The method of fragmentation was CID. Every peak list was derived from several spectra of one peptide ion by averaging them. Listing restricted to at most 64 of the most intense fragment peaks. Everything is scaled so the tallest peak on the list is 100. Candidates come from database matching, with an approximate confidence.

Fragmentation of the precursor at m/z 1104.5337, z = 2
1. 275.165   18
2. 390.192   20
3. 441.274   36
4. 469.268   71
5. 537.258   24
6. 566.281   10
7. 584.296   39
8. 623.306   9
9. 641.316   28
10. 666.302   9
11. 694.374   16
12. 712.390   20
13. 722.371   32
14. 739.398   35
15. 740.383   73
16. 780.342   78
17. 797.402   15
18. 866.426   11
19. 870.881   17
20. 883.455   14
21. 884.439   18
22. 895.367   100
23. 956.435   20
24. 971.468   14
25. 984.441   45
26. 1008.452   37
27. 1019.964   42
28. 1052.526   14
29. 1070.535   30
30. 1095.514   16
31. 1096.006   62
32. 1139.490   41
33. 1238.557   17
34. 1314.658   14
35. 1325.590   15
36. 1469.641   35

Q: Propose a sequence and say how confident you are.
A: GLAGGLNGVGSSVMIDGGEFDGAK - 99%

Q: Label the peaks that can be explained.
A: 275.165 is y3+ | 390.192 is y4+ | 537.258 is y5+ | 666.302 is y6+ | 780.342 is y8+ | 895.367 is y9+ | 1008.452 is y10+ | 1139.490 is y11+ | 1238.557 is y12+ | 1325.590 is y13+ | 1469.641 is y15+ | 469.268 is b6+ | 739.398 is b9+ | 883.455 is b11+ | 566.281 is b7-NH3+ | 623.306 is b8-NH3+ | 722.371 is b9-NH3+ | 866.426 is b11-NH3+ | 1052.526 is b13-NH3+ | 441.274 is a6+ | 1095.514 is parent-H2O++ | 1096.006 is parent-NH3++

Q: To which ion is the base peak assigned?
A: The peak at m/z 895.367 comes from y9+, that is, the last 9 residues (DGGEFDGAK), charge 1+.